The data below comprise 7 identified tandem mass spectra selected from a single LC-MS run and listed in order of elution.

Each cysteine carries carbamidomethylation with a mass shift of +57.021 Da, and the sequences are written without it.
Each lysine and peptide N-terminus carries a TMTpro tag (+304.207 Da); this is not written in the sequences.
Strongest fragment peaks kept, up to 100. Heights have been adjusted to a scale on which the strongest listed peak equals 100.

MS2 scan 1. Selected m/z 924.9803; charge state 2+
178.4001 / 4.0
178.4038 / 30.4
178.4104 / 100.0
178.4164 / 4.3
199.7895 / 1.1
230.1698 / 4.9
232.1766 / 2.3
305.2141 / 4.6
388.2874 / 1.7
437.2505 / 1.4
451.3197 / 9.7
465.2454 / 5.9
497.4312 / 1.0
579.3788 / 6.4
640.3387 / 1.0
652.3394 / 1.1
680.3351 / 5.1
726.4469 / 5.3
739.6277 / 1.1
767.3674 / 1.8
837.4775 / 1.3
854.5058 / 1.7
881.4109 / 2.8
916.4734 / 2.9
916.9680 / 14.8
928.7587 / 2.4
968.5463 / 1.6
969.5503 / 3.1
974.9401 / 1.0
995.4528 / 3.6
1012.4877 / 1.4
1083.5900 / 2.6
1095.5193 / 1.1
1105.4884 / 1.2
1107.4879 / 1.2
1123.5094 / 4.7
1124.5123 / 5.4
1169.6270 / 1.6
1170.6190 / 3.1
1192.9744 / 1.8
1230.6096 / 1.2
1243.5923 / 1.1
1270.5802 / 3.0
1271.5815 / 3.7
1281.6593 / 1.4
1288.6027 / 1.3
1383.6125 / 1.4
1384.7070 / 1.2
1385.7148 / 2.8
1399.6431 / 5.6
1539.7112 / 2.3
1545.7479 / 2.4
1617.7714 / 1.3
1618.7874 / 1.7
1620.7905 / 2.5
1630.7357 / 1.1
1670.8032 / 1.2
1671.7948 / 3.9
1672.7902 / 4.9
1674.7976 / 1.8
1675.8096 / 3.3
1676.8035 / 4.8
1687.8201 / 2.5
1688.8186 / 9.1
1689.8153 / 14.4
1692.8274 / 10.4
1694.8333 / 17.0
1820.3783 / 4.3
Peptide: CSQSNNQFQK, confident
Peak labels:
mz,ion
451.3197,y1+
579.3788,y2+
726.4469,y3+
854.5058,y4+
968.5463,y5+
1169.6270,y7+
1384.7070,y9+
465.2454,b1+
680.3351,b3+
767.3674,b4+
881.4109,b5+
995.4528,b6+
1123.5094,b7+
1270.5802,b8+
837.4775,y4-NH3+
640.3387,y8-H2O++
437.2505,a1+
652.3394,a3+
1095.5193,a7+
916.4734,p-NH3++
305.2141,intact tag
1124.5123,b7+ M+1
1271.5815,b8+ M+1

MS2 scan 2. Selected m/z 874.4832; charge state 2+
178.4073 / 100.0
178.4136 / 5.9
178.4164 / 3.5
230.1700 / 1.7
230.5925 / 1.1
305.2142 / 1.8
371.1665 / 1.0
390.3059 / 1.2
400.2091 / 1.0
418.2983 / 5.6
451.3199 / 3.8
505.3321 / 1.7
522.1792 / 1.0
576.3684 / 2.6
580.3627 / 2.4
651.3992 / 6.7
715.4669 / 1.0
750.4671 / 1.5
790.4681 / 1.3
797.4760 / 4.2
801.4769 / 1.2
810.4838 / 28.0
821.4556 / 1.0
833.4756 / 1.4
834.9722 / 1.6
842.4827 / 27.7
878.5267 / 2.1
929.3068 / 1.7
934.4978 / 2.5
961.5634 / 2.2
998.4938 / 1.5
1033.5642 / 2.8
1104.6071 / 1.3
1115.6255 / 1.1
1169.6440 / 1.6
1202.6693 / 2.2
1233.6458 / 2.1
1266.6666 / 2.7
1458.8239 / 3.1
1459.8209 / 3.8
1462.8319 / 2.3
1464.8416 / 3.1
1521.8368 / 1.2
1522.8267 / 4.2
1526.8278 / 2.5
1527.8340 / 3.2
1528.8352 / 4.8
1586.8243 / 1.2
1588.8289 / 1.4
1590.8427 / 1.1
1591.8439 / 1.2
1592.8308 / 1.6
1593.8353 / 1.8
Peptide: LSAM(ox)M(ox)GAVAEK, fairly confident
Peak labels:
mz,ion
451.3199,y1+
580.3627,y2+
651.3992,y3+
750.4671,y4+
878.5267,y6+
418.2983,b1+
505.3321,b2+
576.3684,b3+
998.4938,b7+
961.5634,y7-CH4SO+
1266.6666,y10-CH4SO+
934.4978,b7-CH4SO+
1033.5642,b8-CH4SO+
1104.6071,b9-CH4SO+
1233.6458,b10-CH4SO+
390.3059,a1+
842.4827,p-CH4SO++
305.2142,intact tag

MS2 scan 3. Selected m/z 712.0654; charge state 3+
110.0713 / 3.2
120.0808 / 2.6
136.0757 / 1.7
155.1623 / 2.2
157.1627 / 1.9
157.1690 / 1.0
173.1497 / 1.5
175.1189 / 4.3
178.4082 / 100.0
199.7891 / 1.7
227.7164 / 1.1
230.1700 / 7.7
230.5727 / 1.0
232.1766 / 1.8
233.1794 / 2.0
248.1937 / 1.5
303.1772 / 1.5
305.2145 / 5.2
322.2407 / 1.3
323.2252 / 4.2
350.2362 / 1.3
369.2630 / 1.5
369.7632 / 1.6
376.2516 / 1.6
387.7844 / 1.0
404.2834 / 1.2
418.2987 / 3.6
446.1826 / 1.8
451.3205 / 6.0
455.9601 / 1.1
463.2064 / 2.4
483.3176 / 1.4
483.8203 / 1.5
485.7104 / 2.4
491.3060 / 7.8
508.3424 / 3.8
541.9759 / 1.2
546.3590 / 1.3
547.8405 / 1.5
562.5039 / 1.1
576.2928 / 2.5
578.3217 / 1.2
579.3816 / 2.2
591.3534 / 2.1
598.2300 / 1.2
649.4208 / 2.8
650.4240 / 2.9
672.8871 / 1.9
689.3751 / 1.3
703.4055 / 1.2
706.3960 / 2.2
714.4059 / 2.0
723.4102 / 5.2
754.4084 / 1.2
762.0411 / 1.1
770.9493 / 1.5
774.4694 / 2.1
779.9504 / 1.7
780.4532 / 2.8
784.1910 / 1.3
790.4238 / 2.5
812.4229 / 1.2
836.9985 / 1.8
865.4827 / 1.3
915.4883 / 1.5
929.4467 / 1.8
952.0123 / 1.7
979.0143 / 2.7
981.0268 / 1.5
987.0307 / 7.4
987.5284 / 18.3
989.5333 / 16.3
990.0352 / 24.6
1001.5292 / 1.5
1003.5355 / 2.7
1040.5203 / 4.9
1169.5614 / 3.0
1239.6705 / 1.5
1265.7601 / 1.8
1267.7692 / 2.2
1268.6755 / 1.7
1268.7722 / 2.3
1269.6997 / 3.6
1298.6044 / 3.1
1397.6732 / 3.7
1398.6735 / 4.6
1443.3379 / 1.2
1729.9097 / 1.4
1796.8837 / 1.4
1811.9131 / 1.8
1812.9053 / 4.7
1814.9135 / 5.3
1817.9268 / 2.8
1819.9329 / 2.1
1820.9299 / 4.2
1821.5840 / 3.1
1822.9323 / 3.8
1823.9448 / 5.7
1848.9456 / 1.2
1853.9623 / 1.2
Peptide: KVEESYTILCQR, fairly confident
Peak labels:
mz,ion
175.1189,y1+
303.1772,y2+
463.2064,y3+
576.2928,y4+
689.3751,y5+
790.4238,y6+
1040.5203,y8+
1169.5614,y9+
1298.6044,y10+
1397.6732,y11+
369.2630,b1++
483.3176,b3++
547.8405,b4++
591.3534,b5++
672.8871,b6++
723.4102,b7++
779.9504,b8++
446.1826,y3-NH3+
714.4059,b7-H2O++
770.9493,b8-H2O++
706.3960,p-NH3+++
136.0757,Y immonium
305.2145,intact tag
483.8203,b3++ M+1
780.4532,b8++ M+1
1398.6735,y11+ M+1

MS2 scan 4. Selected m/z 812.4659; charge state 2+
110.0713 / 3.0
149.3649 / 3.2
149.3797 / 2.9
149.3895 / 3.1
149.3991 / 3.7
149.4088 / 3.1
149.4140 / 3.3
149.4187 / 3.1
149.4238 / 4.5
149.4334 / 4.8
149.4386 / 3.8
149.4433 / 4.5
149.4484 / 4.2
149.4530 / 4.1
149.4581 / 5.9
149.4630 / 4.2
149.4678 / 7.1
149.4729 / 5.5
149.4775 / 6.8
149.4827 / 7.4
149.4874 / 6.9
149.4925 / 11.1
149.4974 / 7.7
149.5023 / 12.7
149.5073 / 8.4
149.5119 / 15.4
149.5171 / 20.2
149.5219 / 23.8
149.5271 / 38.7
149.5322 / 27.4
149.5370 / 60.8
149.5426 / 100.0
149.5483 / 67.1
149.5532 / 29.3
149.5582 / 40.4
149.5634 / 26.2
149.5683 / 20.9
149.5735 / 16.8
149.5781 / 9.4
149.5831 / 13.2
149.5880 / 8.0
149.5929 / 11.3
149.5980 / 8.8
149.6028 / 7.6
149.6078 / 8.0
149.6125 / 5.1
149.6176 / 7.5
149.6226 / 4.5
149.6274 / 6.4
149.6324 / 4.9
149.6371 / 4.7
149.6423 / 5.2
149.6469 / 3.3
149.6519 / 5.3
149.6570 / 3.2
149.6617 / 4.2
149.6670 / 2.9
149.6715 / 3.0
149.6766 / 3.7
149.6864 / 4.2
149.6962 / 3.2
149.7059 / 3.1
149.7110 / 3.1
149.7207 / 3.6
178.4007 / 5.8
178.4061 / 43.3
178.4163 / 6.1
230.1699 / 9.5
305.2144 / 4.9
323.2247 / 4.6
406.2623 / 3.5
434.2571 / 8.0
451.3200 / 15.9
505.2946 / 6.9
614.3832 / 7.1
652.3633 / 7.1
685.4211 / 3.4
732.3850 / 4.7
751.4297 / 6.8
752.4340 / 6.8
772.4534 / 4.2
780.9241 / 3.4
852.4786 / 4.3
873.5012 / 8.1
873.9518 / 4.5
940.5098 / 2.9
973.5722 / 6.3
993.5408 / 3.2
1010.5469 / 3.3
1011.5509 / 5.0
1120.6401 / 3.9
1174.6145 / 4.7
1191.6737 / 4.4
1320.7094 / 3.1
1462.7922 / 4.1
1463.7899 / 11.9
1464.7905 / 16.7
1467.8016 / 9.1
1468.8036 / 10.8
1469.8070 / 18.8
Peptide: EAFVTSAYK, fairly confident
Peak labels:
mz,ion
451.3200,y1+
614.3832,y2+
685.4211,y3+
772.4534,y4+
873.5012,y5+
434.2571,b1+
505.2946,b2+
652.3633,b3+
751.4297,b4+
852.4786,b5+
1010.5469,b7+
406.2623,a1+
305.2144,intact tag

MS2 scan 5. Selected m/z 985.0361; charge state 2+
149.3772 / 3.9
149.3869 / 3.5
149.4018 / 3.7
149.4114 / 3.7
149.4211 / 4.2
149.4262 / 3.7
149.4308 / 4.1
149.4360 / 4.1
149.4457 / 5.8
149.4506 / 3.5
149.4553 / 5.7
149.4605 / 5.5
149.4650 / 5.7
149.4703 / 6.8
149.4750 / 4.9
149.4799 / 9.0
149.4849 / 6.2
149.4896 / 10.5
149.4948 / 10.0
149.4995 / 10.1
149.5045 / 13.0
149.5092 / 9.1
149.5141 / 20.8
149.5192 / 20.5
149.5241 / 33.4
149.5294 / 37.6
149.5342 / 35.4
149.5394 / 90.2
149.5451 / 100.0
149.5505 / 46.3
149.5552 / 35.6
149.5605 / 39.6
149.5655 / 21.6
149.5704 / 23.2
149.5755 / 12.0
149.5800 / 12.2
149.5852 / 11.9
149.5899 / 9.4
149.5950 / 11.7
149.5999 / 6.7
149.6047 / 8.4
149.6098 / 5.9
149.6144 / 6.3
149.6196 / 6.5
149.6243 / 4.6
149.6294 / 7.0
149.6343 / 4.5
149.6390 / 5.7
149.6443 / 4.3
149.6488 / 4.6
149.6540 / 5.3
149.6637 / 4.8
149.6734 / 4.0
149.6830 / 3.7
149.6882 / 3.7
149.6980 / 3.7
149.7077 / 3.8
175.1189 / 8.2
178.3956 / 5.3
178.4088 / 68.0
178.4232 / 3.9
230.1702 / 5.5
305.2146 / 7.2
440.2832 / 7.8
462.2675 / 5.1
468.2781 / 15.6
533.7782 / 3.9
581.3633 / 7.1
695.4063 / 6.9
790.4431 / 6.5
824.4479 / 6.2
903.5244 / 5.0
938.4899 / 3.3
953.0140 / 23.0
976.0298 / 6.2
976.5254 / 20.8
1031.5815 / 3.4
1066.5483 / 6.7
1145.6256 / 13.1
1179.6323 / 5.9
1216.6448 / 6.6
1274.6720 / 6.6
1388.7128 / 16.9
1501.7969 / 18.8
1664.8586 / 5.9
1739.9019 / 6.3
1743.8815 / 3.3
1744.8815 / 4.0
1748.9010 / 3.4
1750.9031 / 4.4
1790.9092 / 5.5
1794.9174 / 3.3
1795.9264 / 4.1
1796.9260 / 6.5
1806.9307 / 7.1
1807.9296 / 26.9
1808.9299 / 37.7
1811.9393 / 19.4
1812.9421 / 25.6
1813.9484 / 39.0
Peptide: YLNENQLSQLSVTR, fairly confident
Peak labels:
mz,ion
175.1189,y1+
462.2675,y4+
790.4431,y7+
903.5244,y8+
1031.5815,y9+
1145.6256,y10+
1274.6720,y11+
1388.7128,y12+
1501.7969,y13+
468.2781,b1+
581.3633,b2+
695.4063,b3+
824.4479,b4+
938.4899,b5+
1066.5483,b6+
1179.6323,b7+
440.2832,a1+
976.0298,p-H2O++
976.5254,p-NH3++
305.2146,intact tag

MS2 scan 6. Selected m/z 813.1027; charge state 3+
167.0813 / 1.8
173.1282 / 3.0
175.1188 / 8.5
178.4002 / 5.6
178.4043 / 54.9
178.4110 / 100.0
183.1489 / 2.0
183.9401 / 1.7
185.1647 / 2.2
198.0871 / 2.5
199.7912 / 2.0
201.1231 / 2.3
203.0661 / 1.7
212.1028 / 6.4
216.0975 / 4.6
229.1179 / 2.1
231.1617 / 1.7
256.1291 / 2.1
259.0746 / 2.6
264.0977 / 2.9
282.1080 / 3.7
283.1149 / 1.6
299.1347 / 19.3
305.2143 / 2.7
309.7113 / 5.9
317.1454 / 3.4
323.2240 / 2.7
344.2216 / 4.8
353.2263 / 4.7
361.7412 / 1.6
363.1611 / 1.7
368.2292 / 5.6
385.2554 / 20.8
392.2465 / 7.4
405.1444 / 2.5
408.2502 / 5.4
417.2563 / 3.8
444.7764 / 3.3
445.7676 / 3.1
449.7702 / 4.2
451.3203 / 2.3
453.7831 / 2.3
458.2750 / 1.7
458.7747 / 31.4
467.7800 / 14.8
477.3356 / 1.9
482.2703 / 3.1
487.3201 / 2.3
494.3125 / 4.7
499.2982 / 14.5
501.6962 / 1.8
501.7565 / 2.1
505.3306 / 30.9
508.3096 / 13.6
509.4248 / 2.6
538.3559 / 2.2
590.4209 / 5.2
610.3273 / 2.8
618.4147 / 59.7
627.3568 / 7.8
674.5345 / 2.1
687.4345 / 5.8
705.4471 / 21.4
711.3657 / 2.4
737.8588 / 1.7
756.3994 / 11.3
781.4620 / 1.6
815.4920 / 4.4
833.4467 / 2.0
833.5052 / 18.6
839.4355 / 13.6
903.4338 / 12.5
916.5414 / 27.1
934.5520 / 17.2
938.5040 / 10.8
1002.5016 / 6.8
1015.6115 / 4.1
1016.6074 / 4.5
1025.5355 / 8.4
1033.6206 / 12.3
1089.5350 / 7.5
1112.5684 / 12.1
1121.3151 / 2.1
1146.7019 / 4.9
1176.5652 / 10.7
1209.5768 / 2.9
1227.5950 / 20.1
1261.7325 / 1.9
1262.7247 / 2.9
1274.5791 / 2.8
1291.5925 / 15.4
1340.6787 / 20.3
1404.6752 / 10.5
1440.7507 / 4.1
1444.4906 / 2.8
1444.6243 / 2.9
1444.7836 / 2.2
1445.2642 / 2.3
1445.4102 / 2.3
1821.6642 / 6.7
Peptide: SLISQTVIDSSVM(ox)EQNPLR, confident
Peak labels:
mz,ion
175.1188,y1+
385.2554,y3+
499.2982,y4+
627.3568,y5+
756.3994,y6+
903.4338,y7+
1002.5016,y8+
501.7565,y8++
1089.5350,y9+
1176.5652,y10+
1291.5925,y11+
1404.6752,y12+
392.2465,b1+
505.3306,b2+
618.4147,b3+
705.4471,b4+
833.5052,b5+
934.5520,b6+
1033.6206,b7+
1146.7019,b8+
1261.7325,b9+
368.2292,y3-NH3+
482.2703,y4-NH3+
610.3273,y5-NH3+
839.4355,y7-CH4SO+
938.5040,y8-CH4SO+
1025.5355,y9-CH4SO+
1112.5684,y10-CH4SO+
1227.5950,y11-CH4SO+
1340.6787,y12-CH4SO+
487.3201,b2-H2O+
687.4345,b4-H2O+
815.4920,b5-H2O+
916.5414,b6-H2O+
1015.6115,b7-H2O+
477.3356,a2+
590.4209,a3+
173.1282,int IS-CO
198.0871,int SQ-H2O
201.1231,int IS
203.0661,int DS
212.1028,int NP
216.0975,int SQ
229.1179,int ID
299.1347,int SQT-H2O
317.1454,int SQT
405.1444,int M(ox)EQ
305.2143,intact tag
1016.6074,b7-H2O+ M+1

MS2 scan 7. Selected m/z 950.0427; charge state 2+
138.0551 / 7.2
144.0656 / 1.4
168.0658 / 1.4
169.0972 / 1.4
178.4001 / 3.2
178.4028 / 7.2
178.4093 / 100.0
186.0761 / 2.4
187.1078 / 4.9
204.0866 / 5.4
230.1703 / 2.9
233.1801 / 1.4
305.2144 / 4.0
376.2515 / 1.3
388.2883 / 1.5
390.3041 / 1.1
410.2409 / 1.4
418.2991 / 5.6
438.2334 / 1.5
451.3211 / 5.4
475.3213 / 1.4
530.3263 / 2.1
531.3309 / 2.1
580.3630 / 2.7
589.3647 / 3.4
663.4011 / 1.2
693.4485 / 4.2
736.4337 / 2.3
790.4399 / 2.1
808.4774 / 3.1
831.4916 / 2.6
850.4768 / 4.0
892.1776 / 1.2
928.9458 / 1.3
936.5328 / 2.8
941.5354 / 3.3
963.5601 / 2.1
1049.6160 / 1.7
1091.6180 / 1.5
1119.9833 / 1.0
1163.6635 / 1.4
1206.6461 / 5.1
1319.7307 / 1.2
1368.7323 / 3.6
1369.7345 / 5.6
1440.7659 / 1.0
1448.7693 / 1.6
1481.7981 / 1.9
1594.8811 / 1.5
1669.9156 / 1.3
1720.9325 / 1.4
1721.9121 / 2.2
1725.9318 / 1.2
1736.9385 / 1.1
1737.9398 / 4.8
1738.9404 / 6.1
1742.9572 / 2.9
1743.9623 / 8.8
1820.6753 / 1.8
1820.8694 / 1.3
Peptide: LGNFNLQDIEK, confident
Peak labels:
mz,ion
451.3211,y1+
580.3630,y2+
693.4485,y3+
808.4774,y4+
936.5328,y5+
1049.6160,y6+
1163.6635,y7+
1481.7981,y10+
418.2991,b1+
475.3213,b2+
589.3647,b3+
736.4337,b4+
850.4768,b5+
963.5601,b6+
1091.6180,b7+
1206.6461,b8+
1319.7307,b9+
1448.7693,b10+
390.3041,a1+
941.5354,p-NH3++
305.2144,intact tag

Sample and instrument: Origin (species): Homo sapiens. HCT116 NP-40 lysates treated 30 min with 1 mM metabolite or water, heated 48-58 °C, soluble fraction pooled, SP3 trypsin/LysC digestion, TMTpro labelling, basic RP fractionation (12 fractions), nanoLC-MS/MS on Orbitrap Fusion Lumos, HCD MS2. Protein cleavage by trypsin. Fragmentation by HCD; spectra measured on Orbitrap Fusion Lumos.